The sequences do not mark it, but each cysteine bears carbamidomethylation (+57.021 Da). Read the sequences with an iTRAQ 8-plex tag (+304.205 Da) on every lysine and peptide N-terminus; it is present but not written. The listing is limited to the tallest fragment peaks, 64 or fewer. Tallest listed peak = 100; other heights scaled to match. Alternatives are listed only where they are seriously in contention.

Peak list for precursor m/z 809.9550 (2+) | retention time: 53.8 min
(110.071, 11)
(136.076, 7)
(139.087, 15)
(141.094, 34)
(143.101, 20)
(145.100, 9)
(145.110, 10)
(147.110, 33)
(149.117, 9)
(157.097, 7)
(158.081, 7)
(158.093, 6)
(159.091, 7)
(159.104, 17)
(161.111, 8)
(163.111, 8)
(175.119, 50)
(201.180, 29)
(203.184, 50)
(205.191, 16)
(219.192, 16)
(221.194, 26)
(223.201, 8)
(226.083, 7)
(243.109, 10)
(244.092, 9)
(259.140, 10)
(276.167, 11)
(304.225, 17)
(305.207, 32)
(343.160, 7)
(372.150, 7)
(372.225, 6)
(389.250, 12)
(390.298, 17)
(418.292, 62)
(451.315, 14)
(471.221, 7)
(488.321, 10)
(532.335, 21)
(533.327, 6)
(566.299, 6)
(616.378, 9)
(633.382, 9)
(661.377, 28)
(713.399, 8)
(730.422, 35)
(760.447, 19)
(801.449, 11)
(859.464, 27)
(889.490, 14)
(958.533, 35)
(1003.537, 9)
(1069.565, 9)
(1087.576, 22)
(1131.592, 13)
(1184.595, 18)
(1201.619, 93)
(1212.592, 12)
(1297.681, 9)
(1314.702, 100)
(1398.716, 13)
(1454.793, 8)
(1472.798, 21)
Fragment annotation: 158.093 y1-17, 175.119 y1, 226.083 NE-18 internal, 243.109 NQ internal, 244.092 NE internal, 259.140 y2-17, 276.167 y2, 343.160 NEV internal, 372.150 ENQ internal, 372.225 y3-17, 389.250 y3, 390.298 a1, 471.221 VENQ internal, 488.321 y4, 532.335 b2, 616.378 y5, 633.382 a3, 661.377 b3, 713.399 y6-17, 730.422 y6, 760.447 b4, 801.449 p-17^2, 859.464 y7, 889.490 b5, 958.533 y8, 1003.537 b6, 1069.565 y9-18, 1087.576 y9, 1131.592 b7, 1184.595 y10-17, 1201.619 y10
Ranked matches:
#1 INEVENQVLTR	firm, 99%
Modified residues: only the fixed ones
Bond coverage: 10 of 10
Specificity: one end was not made by the enzyme
Residues the ladder does not order: none

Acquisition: Material from Sus scrofa domesticus was analysed. Sample details: run type: fraction series; strain: Duroc x Landrace x Large White crossbred; material: longissimus dorsi skeletal muscle; multiplexed diets: control (1.31% lysine), lysine deficiency (0.83% lysine), lysine rescue, pooled reference; fraction: 12. Enzyme: trypsin. Acquired on Orbitrap Fusion with HCD.